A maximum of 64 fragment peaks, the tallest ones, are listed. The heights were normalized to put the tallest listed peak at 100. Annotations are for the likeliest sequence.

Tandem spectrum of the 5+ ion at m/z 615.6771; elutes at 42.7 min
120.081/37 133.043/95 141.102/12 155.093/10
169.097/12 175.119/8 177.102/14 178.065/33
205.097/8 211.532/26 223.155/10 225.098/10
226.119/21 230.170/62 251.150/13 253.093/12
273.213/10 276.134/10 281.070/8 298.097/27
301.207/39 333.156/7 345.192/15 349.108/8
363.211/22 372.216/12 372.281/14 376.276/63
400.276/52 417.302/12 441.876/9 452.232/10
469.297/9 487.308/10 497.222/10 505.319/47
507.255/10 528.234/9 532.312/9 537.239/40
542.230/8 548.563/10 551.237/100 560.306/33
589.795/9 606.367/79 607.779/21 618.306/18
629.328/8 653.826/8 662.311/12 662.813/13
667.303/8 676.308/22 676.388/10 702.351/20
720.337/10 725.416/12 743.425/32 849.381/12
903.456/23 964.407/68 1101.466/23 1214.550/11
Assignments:
| m/z | ion |
|---|---|
| 376.276 | y(1) +K(tmt) |
| 505.319 | y(2) +E |
| 606.367 | y(3) +T |
| 743.425 | y(4) +H |
| 372.216 | y(4)++ |
| 903.456 | y(5) +C(cam) |
| 452.232 | y(5)++ |
| 589.795 | y(7)++ +FQ |
| 618.306 | y(8)++ +G |
| 653.826 | y(9)++ +A |
| 702.351 | y(10)++ +P |
| 301.207 | b(1) +(tmt)-A |
| 400.276 | b(2) +V |
| 560.306 | b(3) +C(cam) |
| 720.337 | b(4) +C(cam) |
| 849.381 | b(5) +E |
| 964.407 | b(6) +D |
| 1101.466 | b(7) +H |
| 551.237 | b(7)++ |
| 1214.550 | b(8) +I |
| 607.779 | b(8)++ |
| 676.308 | b(9)++ +H |
| 487.308 | y(2)-H2O |
| 725.416 | y(4)-H2O |
| 363.211 | y(4)-H2O++ |
| 507.255 | y(6)-H2O++ |
| 542.230 | b(7)-H2O++ |
| 667.303 | b(9)-H2O++ |
| 273.213 | a(1) |
| 372.281 | a(2) |
| 532.312 | a(3) |
| 141.102 | PA-CO internal |
| 169.097 | PA internal |
| 177.102 | GF-CO internal |
| 205.097 | GF internal |
| 223.155 | HI-CO internal |
| 225.098 | DH-CO internal |
| 226.119 | PAG internal |
| 251.150 | HI internal |
| 253.093 | DH internal |
| 276.134 | FQ internal |
| 298.097 | HC(cam) internal |
| 333.156 | GFQ internal |
| 120.081 | Imm-F |
| 133.043 | Imm-C(cam) |
| 230.170 | whole tag |
Candidate peptides:
#1 (tmt)-AVC(cam)C(cam)EDHIHC(cam)C(cam)PAGFQC(cam)HTEK(tmt) - 0.99
Calculated mass: 3073.3491 Da
Explained intensity: 82%
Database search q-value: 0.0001
Protein's organism: Mus musculus
Measured neutral mass: 3073.349 Da

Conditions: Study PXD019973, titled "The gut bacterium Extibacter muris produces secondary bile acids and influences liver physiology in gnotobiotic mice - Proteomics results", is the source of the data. The biological material was derived from Mus musculus. The sample: material: liver. The peptides result from digestion with trypsin. Instrument for these spectra: Q Exactive HF.